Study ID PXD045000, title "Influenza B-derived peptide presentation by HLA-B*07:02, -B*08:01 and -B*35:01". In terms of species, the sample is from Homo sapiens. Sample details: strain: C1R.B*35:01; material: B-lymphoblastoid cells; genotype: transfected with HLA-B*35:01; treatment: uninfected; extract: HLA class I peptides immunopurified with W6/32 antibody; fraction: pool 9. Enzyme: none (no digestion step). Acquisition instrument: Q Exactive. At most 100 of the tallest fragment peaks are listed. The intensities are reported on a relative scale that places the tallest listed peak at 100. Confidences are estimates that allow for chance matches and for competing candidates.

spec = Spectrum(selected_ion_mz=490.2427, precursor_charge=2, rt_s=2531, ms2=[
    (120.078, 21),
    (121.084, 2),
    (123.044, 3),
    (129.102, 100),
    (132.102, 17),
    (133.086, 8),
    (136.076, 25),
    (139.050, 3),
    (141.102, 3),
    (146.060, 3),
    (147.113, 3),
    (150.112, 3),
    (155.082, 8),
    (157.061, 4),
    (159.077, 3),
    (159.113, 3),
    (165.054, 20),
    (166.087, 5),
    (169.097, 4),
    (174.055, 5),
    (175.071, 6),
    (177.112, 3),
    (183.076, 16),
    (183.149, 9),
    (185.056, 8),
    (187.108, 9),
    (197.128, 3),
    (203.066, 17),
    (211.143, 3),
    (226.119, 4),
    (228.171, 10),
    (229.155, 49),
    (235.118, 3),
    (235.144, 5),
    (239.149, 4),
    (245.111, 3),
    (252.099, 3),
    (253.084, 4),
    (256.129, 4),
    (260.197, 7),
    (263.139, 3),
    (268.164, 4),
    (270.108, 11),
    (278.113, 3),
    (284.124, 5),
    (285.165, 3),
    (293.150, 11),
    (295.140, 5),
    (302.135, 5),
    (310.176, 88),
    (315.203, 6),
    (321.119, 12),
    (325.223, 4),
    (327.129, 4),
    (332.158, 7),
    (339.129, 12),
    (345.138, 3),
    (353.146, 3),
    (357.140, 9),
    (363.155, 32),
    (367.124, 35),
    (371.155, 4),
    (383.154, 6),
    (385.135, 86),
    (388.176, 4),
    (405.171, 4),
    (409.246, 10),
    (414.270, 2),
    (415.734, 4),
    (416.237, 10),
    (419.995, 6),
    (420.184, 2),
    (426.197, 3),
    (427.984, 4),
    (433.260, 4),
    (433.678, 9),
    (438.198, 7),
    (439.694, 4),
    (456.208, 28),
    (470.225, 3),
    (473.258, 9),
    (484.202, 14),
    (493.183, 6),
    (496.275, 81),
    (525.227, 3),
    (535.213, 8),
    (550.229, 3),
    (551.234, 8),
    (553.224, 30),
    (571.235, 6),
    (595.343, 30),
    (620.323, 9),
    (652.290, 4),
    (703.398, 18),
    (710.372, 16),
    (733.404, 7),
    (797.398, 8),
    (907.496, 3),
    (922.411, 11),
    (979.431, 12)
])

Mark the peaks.
310.18,y2 +KY
409.25,y3 +V
496.28,y4 +S
595.34,y5 +V
710.37,y6 +D
797.40,y7 +S
183.08,b2 +(pyro)-QA
270.11,b3 +S
385.14,b4 +D
484.20,b5 +V
571.24,b6 +S
293.15,y2-NH3
252.10,b3-H2O
253.08,b3-NH3
367.12,b4-H2O
553.22,b6-H2O
652.29,b7-H2O
155.08,a2
357.14,a4
456.21,a5
159.08,int(AS)
159.11,int(VS-CO)
169.10,int(VS-H2O)
175.07,int(SD-CO)
185.06,int(SD-H2O)
187.11,int(VS)
203.07,int(SD)
228.17,int(VK)
284.12,int(SDV-H2O)
302.14,int(SDV)
315.20,int(SVK)
414.27,int(VSVK)
136.08,Imm-Y

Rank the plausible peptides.
(pyro)-QASDVSVKY
ID confidence: 0.99
Other possibilities: none in contention

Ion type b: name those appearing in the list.
b2, b3, b4, b5 and b6.

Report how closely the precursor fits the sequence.
Theory gives m/z 490.2402; the error is then +5.1 ppm.

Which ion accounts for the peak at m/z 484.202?
That's b5 at m/z 484.202, in other words the first 5 residues (QASDV), charge 1+.

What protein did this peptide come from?
Nucleoprotein TPR (TPR, P12270), residues 170 to 178.